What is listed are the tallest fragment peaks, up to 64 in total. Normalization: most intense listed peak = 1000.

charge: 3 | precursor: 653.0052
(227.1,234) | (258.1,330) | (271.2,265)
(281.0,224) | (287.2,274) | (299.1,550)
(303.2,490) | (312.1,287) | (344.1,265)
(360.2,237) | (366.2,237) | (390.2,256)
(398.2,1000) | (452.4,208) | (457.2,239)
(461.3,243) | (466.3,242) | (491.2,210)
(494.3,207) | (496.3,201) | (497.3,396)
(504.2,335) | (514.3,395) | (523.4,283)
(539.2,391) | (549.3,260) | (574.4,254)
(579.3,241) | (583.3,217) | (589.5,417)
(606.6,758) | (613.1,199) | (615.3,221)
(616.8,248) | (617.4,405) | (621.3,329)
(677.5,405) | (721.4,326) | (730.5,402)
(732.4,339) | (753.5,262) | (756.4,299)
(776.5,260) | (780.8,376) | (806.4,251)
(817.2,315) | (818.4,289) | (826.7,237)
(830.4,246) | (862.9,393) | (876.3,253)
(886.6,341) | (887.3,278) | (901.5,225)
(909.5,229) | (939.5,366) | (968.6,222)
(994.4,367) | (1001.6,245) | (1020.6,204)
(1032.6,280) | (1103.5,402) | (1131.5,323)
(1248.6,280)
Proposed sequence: NALVVGNYHQAIADGSTAR
Estimated confidence: high, 90%
Modified residues: none
Elemental formula: C83H133N27O28
Precursor error: +6.3 ppm
Intensity explained: 23%
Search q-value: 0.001
Neutral mass: 1955.994 Da
Explained peaks:
271.2  a3
299.1  b3
398.2  b4
491.2  y5
497.3  b5
615.3  y18+++
677.5  y7
753.5  b15-H2O++
780.8  y15++
830.4  y16++
886.6  y17++
968.6  b9

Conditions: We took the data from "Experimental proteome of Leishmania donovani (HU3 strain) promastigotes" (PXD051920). The biological source of the sample is Leishmania donovani. Protein cleavage by trypsin. The measurements were made on LTQ Orbitrap Velos. Fragments were measured at unit resolution, so match them within 0.5 m/z.